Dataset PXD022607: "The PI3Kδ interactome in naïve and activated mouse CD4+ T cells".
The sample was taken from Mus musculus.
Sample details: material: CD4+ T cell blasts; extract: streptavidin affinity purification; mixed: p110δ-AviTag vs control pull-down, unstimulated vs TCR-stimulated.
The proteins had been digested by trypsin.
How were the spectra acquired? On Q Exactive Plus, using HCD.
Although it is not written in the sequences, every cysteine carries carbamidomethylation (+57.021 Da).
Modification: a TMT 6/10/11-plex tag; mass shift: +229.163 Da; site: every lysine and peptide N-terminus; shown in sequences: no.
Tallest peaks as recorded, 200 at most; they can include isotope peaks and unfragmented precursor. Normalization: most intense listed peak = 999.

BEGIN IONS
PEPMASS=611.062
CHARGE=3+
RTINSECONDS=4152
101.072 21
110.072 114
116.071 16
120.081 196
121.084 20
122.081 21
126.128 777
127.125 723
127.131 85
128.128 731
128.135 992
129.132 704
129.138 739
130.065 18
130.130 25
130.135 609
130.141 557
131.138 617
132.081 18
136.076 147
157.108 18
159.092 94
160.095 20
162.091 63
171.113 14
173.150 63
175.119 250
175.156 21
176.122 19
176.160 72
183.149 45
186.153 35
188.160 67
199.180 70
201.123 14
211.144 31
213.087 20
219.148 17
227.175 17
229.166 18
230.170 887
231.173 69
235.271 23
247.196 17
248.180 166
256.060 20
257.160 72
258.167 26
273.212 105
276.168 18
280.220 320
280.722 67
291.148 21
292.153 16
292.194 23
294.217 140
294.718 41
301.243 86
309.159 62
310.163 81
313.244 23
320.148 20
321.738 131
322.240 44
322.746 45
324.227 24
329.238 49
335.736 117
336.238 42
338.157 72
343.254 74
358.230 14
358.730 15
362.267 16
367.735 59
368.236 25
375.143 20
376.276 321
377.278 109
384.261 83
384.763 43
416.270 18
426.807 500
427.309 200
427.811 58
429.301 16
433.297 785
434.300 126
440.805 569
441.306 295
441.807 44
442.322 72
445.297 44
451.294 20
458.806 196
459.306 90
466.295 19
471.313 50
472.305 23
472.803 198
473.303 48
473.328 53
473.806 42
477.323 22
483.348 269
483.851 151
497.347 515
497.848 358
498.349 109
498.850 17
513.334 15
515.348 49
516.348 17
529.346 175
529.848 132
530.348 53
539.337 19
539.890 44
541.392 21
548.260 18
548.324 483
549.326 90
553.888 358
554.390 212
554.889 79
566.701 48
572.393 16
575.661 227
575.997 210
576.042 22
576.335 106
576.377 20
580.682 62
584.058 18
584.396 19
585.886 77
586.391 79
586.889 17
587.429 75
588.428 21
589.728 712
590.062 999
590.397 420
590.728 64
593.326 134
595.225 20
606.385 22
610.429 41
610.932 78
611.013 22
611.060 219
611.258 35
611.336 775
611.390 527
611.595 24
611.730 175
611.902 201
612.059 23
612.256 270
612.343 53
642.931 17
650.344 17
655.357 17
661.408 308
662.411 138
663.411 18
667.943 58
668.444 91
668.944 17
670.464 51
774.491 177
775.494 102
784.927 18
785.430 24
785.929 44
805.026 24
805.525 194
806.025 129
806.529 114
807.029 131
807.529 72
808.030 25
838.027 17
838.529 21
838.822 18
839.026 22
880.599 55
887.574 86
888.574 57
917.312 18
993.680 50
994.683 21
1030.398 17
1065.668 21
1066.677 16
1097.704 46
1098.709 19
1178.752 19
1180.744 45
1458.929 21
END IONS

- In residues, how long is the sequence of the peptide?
  The peptide is 10 residues long.

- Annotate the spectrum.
  y1 +K (376.276), y2 +G (433.297), y3 +D (548.324), y4 +I (661.408), y5 +L (774.491), y6 +L (887.574), y8 +PL (1097.704), b1 +K (587.429), b1(2+) (294.217), b2(2+) +M(ox) (367.735), b4(2+) +PL (472.803), b5(2+) +L (529.346), b6(2+) +L (585.886), y9-64 (1180.744), b2-64 (670.464), b2-18(2+) (358.730), b4-64 (880.599), b5-64 (993.680), p-64(3+) (589.728), p(3+) (611.060), internal-PLL (324.227), intact tag (230.170), reporter ion (126.128), reporter ion (127.125), reporter ion (127.131), reporter ion (128.128), reporter ion (128.135), reporter ion (129.132), reporter ion (129.138), reporter ion (130.130), reporter ion (130.135), reporter ion (130.141), reporter ion (131.138), intact tag isotope (231.173), b1(2+) isotope (294.718), b2(2+) isotope (368.236), y1 isotope (377.278), y2 isotope (434.300), b4(2+) isotope (473.303), b4(2+) 2nd isotope (473.806), b5(2+) isotope (529.848), b5(2+) 2nd isotope (530.348), y3 isotope (549.326), b6(2+) isotope (586.391), b6(2+) 2nd isotope (586.889), b1 isotope (588.428), p-64(3+) isotope (590.062), p-64(3+) 2nd isotope (590.397), p-64(3+) 3rd isotope (590.728), y4 isotope (662.411), y4 2nd isotope (663.411), y5 isotope (775.494), y6 isotope (888.574), b5-64 isotope (994.683), y8 isotope (1098.709)

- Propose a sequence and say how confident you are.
  - KM(ox)PLLLIDGK [0.99]

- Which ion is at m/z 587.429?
  m/z 587.429, ion b1, the first residue (K), charge 1+.

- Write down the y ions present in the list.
  y1, y2, y3, y4, y5, y6 and y8.